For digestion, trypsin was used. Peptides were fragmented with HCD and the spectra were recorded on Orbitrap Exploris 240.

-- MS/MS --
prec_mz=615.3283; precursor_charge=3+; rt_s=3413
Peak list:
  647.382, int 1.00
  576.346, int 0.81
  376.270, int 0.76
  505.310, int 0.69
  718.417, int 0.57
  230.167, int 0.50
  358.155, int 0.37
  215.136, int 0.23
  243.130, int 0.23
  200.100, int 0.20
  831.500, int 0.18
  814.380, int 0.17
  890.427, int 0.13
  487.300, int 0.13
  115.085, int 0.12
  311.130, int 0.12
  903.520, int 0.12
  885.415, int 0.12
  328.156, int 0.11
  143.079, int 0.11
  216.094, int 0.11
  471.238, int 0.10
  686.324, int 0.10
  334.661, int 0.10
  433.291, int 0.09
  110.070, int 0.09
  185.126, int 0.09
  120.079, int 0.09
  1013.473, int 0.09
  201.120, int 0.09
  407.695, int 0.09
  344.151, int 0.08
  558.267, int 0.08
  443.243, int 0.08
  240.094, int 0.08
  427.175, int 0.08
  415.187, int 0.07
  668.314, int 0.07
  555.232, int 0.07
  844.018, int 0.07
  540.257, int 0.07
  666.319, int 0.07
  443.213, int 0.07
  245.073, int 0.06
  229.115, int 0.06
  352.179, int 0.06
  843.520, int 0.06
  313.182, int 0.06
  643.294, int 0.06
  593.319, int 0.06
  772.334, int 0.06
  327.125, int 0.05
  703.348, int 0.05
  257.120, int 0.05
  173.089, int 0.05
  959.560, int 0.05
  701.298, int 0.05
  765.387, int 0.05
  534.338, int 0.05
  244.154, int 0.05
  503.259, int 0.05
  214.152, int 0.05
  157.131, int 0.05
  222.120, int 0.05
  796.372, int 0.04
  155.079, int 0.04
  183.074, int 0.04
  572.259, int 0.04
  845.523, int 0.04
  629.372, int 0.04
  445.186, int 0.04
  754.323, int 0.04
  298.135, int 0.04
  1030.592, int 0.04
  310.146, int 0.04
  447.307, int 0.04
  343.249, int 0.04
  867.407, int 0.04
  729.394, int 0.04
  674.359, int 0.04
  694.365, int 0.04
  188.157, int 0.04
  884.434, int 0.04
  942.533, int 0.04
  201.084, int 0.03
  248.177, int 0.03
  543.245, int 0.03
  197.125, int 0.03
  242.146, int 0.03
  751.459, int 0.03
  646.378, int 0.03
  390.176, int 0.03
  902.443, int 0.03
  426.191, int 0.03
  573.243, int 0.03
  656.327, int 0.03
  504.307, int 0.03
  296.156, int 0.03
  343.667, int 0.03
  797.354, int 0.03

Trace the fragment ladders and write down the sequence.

For precursor m/z 615.3283 and charge 3+: neutral mass 1842.963 Da.

Start at 19.018 (water plus a proton) and follow the y series from the C-terminus:
y1 376.270: +357.252 = K(+229.16)
y2 505.310: +129.040 = E
y3 576.346: +71.036 = A
y4 647.382: +71.036 = A
y5 718.417: +71.035 = A
y6 831.500: +113.083 = L/I
y7 959.560: +128.060 = Q
y8 1030.592: +71.032 = A
From the final y ion to the whole peptide (MH+): 813.38 = an unread stretch

b series, read from the N-terminus, beginning at a proton (1.007):
b2 243.130: +242.123 = possibly E + L/I
b3 358.155: +115.025 = D
b4 471.238: +113.083 = L/I
b5 558.267: +87.029 = S
b6 686.324: +128.057 = Q
b7 814.380: +128.056 = Q
b8 885.415: +71.035 = A
b9 1013.473: +128.058 = Q

Combined: <gap 242.123>DLSQQAQLAAAEK[+229.1629]. These steps give only the mass of each gap. Each L may be isoleucine.

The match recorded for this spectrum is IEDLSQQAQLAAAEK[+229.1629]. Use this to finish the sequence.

- IE: calculated 242.127, observed 242.123
Whole peptide: calculated 1842.989 Da, measured 1842.963.

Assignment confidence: 99%
Ions assigned:
internal AA-CO 115.085
internal AA 143.079
internal LA-CO 157.131
internal AE-CO 173.089
internal AE-H2O 183.074
internal LA 185.126
internal QA 200.100
internal AE 201.084
internal LS 201.120
internal QL-CO 214.152
a2 215.136
internal SQ 216.094
internal DL 229.115
whole tag 230.167
internal QL 242.146
b2 243.130
y2-H2O^2 244.154
internal ED 245.073
internal QQ 257.120
internal AQL 313.182
internal QQA 328.156
internal SQQ 344.151
b3 358.155
y1 376.270
internal SQQA 415.187
a4 443.243
internal EDLS 445.186
b4 471.238
y2-H2O 487.300
y2 505.310
b5-H2O 540.257
b5 558.267
y3 576.346
y4-H2O 629.372
y4 647.382
b6-H2O 668.314
b6 686.324
y5 718.417
b7-H2O 796.372
b7-NH3 797.354
b7 814.380
y6 831.500
b8-H2O 867.407
b8 885.415
y7-NH3 942.533
y7 959.560
b9 1013.473
y8 1030.592